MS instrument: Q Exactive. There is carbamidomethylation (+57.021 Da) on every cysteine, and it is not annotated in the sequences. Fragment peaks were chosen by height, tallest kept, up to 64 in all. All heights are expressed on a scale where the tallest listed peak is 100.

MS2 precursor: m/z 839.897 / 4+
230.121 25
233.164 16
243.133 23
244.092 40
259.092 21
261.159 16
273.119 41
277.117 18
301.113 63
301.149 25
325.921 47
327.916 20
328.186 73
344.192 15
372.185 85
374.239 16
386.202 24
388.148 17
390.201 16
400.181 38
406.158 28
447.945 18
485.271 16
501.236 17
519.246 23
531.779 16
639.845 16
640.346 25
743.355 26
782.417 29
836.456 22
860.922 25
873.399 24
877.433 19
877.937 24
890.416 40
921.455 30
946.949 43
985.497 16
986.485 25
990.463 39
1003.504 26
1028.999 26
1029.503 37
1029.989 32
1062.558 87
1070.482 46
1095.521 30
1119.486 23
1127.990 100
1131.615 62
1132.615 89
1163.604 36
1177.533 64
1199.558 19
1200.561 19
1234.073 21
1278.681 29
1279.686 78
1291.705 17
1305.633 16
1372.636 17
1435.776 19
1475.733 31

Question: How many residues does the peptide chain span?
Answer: The peptide has 30 residues.

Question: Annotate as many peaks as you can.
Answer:
mz,ion
233.164,FL-CO internal
243.133,LE internal
259.092,EE internal
261.159,FL internal
273.119,SNA internal
277.117,EF internal
301.113,DNA internal
301.149,b3
328.186,LVD internal
344.192,a4
372.185,b4
386.202,SNAL internal
388.148,EEF-H2O internal
390.201,EFL internal
406.158,EEF internal
485.271,b5
519.246,LEEF internal
531.779,y9^2+
743.355,b7
836.456,y7
860.922,y15^2+
873.399,b8-NH3
890.416,b8
946.949,y17^2+
985.497,b9-H2O
986.485,b9-NH3
990.463,y18^2+
1003.504,b9
1062.558,y9
1070.482,y19^2+
1119.486,y20-NH3^2+
1127.990,y20^2+
1163.604,y10
1177.533,y21^2+
1200.561,b11-NH3
1234.073,y22^2+
1291.705,y11

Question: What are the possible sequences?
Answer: VSNALEEFLVDCSGDDNAEKTPETAFQNKK
Estimated confidence: secure
Lower-ranked matches: none